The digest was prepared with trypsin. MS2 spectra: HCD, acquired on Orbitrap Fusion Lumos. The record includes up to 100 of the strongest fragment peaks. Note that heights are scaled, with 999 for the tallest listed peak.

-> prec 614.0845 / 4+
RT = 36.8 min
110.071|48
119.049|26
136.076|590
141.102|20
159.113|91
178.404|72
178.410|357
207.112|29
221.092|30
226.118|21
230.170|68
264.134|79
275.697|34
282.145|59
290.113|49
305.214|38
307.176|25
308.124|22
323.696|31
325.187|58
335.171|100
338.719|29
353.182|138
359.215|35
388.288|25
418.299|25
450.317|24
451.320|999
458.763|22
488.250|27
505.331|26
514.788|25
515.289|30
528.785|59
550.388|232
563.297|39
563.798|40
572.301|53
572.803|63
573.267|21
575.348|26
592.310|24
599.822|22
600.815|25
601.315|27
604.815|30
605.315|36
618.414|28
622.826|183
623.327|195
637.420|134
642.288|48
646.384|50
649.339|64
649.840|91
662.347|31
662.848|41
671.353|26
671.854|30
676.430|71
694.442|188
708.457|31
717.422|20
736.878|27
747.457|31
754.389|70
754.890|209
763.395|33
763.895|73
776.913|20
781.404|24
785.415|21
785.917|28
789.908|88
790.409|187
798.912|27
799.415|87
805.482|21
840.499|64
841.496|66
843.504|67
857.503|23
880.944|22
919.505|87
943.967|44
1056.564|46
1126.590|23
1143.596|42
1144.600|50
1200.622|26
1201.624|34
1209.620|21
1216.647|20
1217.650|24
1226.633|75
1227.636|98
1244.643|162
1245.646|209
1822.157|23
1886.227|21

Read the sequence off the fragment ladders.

The precursor is at m/z 614.0845, its charge is 4+, and its neutral mass is 2452.309 Da.

The y-ion series, read from the C-terminus, with a start of 19.018 (water plus a proton):
y1 451.320: +432.302 = K(+304.21)
y2 550.388: +99.068 = V
y3 637.420: +87.032 = S
y4 694.442: +57.022 = G
y5 857.503: +163.061 = Y
From the final y ion to the full peptide (MH+): 1595.81 = a stretch that the mass alone does not identify

b-ion ladder, read starting at the N-terminus, from a single proton (1.007):
b1 418.299: +417.292 = L/I with the terminal +304.21
b2 505.331: +87.032 = S
b3 618.414: +113.083 = L/I
b4 747.457: +129.043 = E
b6 919.505: +172.048 = possibly D + G
b7 1056.564: +137.059 = H
b8 1143.596: +87.032 = S
b9 1244.643: +101.047 = T

Between the cleavages of b 1244.643 and y 857.503, by the precursor mass: 352.18 = a stretch that the mass alone does not identify

Partial sequence: (tmtpro)-LSLE<gap 172.048>HST<gap 352.18>YGSVK(tmtpro). Read L as L or I.

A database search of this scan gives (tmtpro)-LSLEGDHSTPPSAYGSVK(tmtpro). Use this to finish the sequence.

- GD: calculated 172.048, observed 172.048
- PPSA: calculated 352.175, observed 352.18
Whole peptide: calculated 2452.309 Da, measured 2452.309.

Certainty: 0.99
Marked peaks:
| m/z | ion |
|---|---|
| 451.320 | y1 |
| 550.388 | y2 |
| 275.697 | y2^2 |
| 637.420 | y3 |
| 694.442 | y4 |
| 857.503 | y5 |
| 418.299 | b1 |
| 505.331 | b2 |
| 618.414 | b3 |
| 747.457 | b4 |
| 919.505 | b6 |
| 1056.564 | b7 |
| 528.785 | b7^2 |
| 1143.596 | b8 |
| 572.301 | b8^2 |
| 1244.643 | b9 |
| 622.826 | b9^2 |
| 671.353 | b10^2 |
| 763.395 | b12^2 |
| 798.912 | b13^2 |
| 676.430 | y4-18 |
| 338.719 | y4-18^2 |
| 563.297 | b8-18^2 |
| 1226.633 | b9-18 |
| 662.347 | b10-18^2 |
| 754.389 | b12-18^2 |
| 789.908 | b13-18^2 |
| 1216.647 | a9 |
| 221.092 | internal-YG |
| 264.134 | internal-PPS-18 |
| 282.145 | internal-PPS |
| 290.113 | internal-YGS-18 |
| 308.124 | internal-YGS |
| 353.182 | internal-PPSA |
| 573.267 | internal-PPSAYG |
| 110.071 | imm H |
| 136.076 | imm Y |
| 305.214 | intact tag |
| 563.798 | b8-18^2+i |
| 572.803 | b8^2+i |
| 623.327 | b9^2+i |
| 662.848 | b10-18^2+i |
| 671.854 | b10^2+i |
| 1144.600 | b8+i |
| 1217.650 | a9+i |
| 1227.636 | b9-18+i |
| 1245.646 | b9+i |